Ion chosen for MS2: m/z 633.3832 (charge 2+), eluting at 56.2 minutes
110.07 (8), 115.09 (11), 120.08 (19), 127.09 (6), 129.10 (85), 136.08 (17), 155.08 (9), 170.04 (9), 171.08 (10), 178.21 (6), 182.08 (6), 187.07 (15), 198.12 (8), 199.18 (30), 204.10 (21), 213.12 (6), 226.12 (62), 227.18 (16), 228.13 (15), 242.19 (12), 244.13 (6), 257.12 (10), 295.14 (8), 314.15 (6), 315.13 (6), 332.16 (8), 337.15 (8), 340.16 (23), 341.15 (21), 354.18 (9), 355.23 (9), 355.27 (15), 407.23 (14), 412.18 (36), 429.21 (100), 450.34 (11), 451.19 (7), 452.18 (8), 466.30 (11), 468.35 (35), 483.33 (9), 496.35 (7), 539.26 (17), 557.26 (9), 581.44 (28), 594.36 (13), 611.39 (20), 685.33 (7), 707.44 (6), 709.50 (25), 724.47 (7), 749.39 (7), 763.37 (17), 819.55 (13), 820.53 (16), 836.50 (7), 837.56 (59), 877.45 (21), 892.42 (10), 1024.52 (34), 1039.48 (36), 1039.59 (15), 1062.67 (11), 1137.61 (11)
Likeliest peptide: LLKLIQQPQNA
P(correct): 0.99
Modified residues: none
Chemical formula: C57H100N16O16
Precursor mass error: +1.2 ppm
Share of listed intensity explained: 55%
From protein: 4-aminobutyrate aminotransferase, mitochondrial (ABAT, P80404)
Position in protein: 112-122
Protein's organism: Homo sapiens
Measured neutral mass: 1264.752 Da
Assignments:
  187.07 y(2)-NH3
  198.12 int QP-CO
  199.18 a(2)
  204.10 y(2)
  226.12 int QP
  227.18 b(2)
  242.19 int LK
  257.12 int QQ
  314.15 y(3)-H2O
  315.13 y(3)-NH3
  332.16 y(3)
  340.16 int PQN
  354.18 int QQP
  355.23 int LIQ
  355.27 b(3)
  412.18 y(4)-NH3
  429.21 y(4)
  450.34 b(4)-H2O
  468.35 b(4)
  483.33 int KLIQ
  557.26 y(5)
  581.44 b(5)
  685.33 y(6)
  709.50 b(6)
  819.55 b(7)-H2O
  820.53 b(7)-NH3
  837.56 b(7)
  1039.59 y(9)
  1062.67 b(9)

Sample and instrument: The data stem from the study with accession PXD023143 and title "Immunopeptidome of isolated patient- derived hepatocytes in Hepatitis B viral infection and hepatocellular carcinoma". Source organism: Homo sapiens. Sample conditions: extract: HLA-I bound peptides (immunoprecipitation). Enzyme: none (no digestion step). Instrument = Orbitrap Fusion Lumos; fragmentation = HCD.